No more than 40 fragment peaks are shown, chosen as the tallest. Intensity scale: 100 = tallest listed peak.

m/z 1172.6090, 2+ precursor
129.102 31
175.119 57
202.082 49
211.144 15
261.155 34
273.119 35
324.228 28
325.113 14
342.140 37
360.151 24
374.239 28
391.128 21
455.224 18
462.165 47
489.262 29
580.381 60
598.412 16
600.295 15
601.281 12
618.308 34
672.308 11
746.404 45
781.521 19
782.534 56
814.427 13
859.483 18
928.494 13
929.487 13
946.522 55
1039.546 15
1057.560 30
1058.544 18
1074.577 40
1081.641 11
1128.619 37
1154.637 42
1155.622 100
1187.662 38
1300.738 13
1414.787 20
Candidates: {"SNASLTNNQNLIQSLKEDLNK": "99%"}
Theoretical neutral mass: 2343.2030 Da; Error: +0.2 ppm; Matched intensity: 49%; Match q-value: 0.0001
Assigned peaks: 129.102 [y1-H2O] | 202.082 [b2] | 261.155 [y2] | 273.119 [b3] | 342.140 [b4-H2O] | 360.151 [b4] | 374.239 [y3] | 455.224 [b5-H2O] | 489.262 [y4] | 600.295 [y5-H2O] | 601.281 [y5-NH3] | 618.308 [y5] | 746.404 [y6] | 859.483 [y7] | 929.487 [y8-NH3] | 946.522 [y8] | 1074.577 [y9] | 1187.662 [y10] | 1300.738 [y11] | 1414.787 [y12]

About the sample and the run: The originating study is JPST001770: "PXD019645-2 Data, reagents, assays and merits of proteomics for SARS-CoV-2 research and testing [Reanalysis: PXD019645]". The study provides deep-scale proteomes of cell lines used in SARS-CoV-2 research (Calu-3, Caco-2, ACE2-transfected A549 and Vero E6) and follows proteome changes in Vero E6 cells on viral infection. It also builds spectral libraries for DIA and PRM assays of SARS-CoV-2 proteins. Digestion was done with trypsin. Measurements were performed with Orbitrap Fusion Lumos as the instrument.